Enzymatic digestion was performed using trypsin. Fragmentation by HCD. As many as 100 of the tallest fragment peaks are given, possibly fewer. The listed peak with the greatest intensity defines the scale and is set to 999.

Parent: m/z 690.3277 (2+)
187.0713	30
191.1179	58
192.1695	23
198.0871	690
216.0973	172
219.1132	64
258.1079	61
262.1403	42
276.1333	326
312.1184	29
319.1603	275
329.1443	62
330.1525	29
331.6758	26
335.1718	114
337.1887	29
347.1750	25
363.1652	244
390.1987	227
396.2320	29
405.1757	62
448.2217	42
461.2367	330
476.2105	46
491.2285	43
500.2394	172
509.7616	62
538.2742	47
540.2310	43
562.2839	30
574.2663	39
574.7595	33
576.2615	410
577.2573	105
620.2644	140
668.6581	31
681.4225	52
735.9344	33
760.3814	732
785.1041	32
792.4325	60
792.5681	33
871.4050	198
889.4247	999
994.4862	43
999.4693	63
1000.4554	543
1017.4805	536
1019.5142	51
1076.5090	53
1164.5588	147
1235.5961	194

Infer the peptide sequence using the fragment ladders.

Neutral precursor mass: 1378.641 Da, from m/z 690.3277 at charge 2+.

The y series is read from the C-terminus and starts from water plus a proton (19.018):
y2 262.1403: +243.1225 = a gap that may be D + K, or R + S (this step gives no order)
y3 319.1603: +57.0200 = G
y4 390.1987: +71.0384 = A
y5 461.2367: +71.0380 = A
y6 576.2615: +115.0248 = D
y8 760.3814: +184.1199 = a gap that may be A + L/I (this step gives no order)
y9 889.4247: +129.0433 = E
y10 1017.4805: +128.0558 = Q
y11 1164.5588: +147.0783 = F
y12 1235.5961: +71.0373 = A
MH+ - last y ion: 144.05 = a gap that may be G + S (this step gives no order)

b series, N-terminal residue first, counted from a proton (1.007):
b2 216.0973: +215.0900 = a gap that may be N + T, or Q + S (this step gives no order)
b3 363.1652: +147.0679 = F
b4 491.2285: +128.0633 = Q
b5 620.2644: +129.0359 = E

So far the sequence reads {144.05}AFQE{184.1199}DAAG{243.1225}, with masses in place of the unread parts.

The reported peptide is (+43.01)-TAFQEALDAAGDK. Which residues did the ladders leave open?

144.05 = (+43.01)-T (calculated 144.053)
184.1199 = AL (calculated 184.121)
243.1225 = DK (calculated 243.122)
The peptide's calculated mass is 1378.636 Da.

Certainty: 0.99
Marked peaks: 889.4247 y(9)+, 760.3814 y(8)+, 198.0871 b(2)-H2O+, 1000.4554 y(10)-NH3+, 1017.4805 y(10)+, 576.2615 y(6)+, 461.2367 y(5)+, 276.1333 internal FQ, 319.1603 y(3)+, 363.1652 b(3)+, 390.1987 y(4)+, 871.4050 y(9)-H2O+, 1235.5961 y(12)+, 216.0973 b(2)+, 500.2394 y(10)-H2O++, 1164.5588 y(11)+, 620.2644 b(5)+, 335.1718 a(3)+, 219.1132 internal AF, 999.4693 y(10)-H2O+, 405.1757 internal FQE, 329.1443 internal QEA, 258.1079 internal QE, 191.1179 internal AF-CO, 476.2105 internal AFQE, 491.2285 b(4)+, 262.1403 y(2)+, 574.2663 y(11)-NH3++, 187.0713 internal DA